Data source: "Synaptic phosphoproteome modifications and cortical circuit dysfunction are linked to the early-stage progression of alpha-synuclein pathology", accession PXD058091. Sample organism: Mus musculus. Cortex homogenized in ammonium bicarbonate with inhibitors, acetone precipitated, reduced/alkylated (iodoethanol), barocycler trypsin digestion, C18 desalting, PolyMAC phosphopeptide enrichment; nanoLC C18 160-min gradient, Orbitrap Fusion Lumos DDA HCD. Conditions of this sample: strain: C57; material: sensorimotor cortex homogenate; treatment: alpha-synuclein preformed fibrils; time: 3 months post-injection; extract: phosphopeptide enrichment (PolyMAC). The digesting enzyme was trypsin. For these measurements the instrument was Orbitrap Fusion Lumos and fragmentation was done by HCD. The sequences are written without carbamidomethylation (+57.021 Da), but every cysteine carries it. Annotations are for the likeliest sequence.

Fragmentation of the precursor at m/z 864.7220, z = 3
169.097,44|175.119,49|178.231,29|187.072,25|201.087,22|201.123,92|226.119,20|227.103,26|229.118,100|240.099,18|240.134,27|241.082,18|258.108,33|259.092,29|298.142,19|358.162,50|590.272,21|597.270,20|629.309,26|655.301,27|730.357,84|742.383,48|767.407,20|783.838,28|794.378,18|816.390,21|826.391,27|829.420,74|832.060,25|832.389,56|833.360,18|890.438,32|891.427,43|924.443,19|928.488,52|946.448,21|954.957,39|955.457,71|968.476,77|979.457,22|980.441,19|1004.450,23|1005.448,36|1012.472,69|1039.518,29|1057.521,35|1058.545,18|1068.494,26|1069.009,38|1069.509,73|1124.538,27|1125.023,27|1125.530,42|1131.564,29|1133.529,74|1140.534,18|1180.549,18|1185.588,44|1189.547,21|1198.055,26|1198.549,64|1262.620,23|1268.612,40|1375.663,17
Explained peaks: y(1) +R = 175.119; y(4) +QYY = 629.309; y(5) +T = 730.357; y(6) +V = 829.420; y(7) +V = 928.488; y(8) +E = 1057.521; y(9) +Q = 1185.588; b(2) +VE = 229.118; b(3) +E = 358.162; y(8)-H2O = 1039.518; y(14)-H3PO4(2+) = 890.438; y(15)-H3PO4(2+) = 954.957; y(16)-H3PO4(2+) = 1012.472; y(17)-H3PO4(2+) = 1069.009; y(18)-H3PO4(2+) = 1133.529; y(19)-H3PO4(2+) = 1198.055; b(11)-H3PO4(2+) = 655.301; b(13)-H3PO4(2+) = 783.838; a(2) = 201.123; p-H3PO4(3+) = 832.060; internal QE-H2O = 240.099; internal EE-H2O = 241.082; internal QE = 258.108; internal EE = 259.092; p-H3PO4(3+) M+1 = 832.389; y(15)-H3PO4(2+) M+1 = 955.457; y(17)-H3PO4(2+) M+1 = 1069.509; y(19)-H3PO4(2+) M+1 = 1198.549
Best candidate: VEELDESRHMT(+79.97)QEVVTQYYR (leaning, 75%) / VEELDES(+79.97)RHMTQEVVTQYYR (doubtful, 25%)
Source protein: Serine/threonine-protein kinase NLK (Nlk, O54949); Precursor neutral mass: 2591.144 Da